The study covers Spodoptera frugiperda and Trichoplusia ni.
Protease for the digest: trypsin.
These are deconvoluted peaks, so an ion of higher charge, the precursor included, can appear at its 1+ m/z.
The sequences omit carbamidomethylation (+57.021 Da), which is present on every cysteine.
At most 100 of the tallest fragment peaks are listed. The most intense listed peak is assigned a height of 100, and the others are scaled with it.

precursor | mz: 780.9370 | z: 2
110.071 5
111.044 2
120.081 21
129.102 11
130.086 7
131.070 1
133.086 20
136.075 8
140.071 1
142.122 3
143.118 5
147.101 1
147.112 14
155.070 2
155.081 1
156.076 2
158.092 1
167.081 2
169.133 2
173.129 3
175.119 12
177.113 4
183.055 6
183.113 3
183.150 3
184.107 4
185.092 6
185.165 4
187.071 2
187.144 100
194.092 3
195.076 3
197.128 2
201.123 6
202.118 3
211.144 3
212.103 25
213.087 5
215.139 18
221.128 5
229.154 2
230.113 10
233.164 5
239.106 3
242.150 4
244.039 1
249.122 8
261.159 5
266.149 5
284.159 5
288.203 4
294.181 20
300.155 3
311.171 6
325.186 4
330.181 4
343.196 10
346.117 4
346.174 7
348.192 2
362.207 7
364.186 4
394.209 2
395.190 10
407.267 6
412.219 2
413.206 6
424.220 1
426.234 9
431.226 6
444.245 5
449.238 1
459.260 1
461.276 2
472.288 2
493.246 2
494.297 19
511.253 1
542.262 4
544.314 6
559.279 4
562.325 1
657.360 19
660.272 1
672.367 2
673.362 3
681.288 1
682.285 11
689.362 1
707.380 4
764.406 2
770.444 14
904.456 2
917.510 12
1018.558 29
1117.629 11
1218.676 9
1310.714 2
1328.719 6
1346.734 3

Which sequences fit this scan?
TIQTVTFLYSLFK
Certainty: confident

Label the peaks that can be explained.
a(2) = 187.144, y(8) = 1018.558, internal-QT-H2O = 212.103, imm. F = 120.081, y(2) = 294.181, y(4) = 494.297, y(5) = 657.360, b(2) = 215.139, y(6) = 770.444, y(1) = 147.112, y(7) = 917.510, y(9) = 1117.629, y(1)-H2O = 129.102, b(3) = 343.196, internal-QT = 230.113, b(4)-H2O = 426.234, y(10) = 1218.676, imm. Y = 136.075, internal-TF = 249.122, internal-LYS-H2O = 346.174, y(1)-NH3 = 130.086, internal-TFL = 362.207, y(11)-H2O = 1328.719, internal-TV = 201.123, y(3) = 407.267, internal-TF-CO = 221.128, b(4) = 444.245, internal-FL = 261.159, internal-FL-CO = 233.164, internal-IQ = 242.150, b(3)-H2O = 325.186, internal-LYS = 364.186, internal-VTF-H2O = 330.181, internal-TV-CO = 173.129, internal-QT-CO = 202.118, y(11) = 1346.734, internal-TV-H2O = 183.113, internal-VTF = 348.192, b(2)-H2O = 197.128, internal-VTFL = 461.276, internal-FLY = 424.220, internal-FLYS = 511.253, internal-TVTF = 449.238, y(7)++ = 459.260

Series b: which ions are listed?
b2, b3 and b4.